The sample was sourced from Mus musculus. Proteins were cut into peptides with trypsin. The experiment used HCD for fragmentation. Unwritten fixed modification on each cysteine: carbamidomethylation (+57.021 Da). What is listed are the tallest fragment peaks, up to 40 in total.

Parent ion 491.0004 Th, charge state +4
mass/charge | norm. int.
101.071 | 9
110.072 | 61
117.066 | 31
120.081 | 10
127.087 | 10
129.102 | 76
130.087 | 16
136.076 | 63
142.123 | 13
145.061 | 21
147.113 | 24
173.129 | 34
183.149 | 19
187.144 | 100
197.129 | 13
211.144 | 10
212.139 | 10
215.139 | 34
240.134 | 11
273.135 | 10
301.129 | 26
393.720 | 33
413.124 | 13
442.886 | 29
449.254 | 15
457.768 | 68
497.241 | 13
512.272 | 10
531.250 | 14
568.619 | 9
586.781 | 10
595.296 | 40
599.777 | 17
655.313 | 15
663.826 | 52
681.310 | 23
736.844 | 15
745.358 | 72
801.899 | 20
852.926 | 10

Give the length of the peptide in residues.
16 residues long.

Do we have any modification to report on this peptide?
No modification to report.

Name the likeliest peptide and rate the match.
GSLTLYHCDNRNNRLK
Estimated probability: 99%
Lower-ranked matches: none close

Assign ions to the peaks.
y1 at 147.113, y7^2 at 457.768, y9^2 at 595.296, y10^2 at 663.826, y10^3 at 442.886, y11^2 at 745.358, y11^3 at 497.241, y12^2 at 801.899, y13^3 at 568.619, b2 at 145.061, y1-H2O at 129.102, y1-NH3 at 130.087, y7-NH3^2 at 449.254, y9-NH3^2 at 586.781, y10-NH3^2 at 655.313, y11-NH3^2 at 736.844, b3-H2O at 240.134, a2 at 117.066, int LT-CO at 187.144, int LT-H2O at 197.129, int LT at 215.139, int YH-CO at 273.135, int YH at 301.129, int HCD at 413.124, immonium H at 110.072, immonium Y at 136.076

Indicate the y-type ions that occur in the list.
y1, y7, y9, y10, y11, y12 and y13.

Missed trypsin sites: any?
2 in total, after R11 and R14.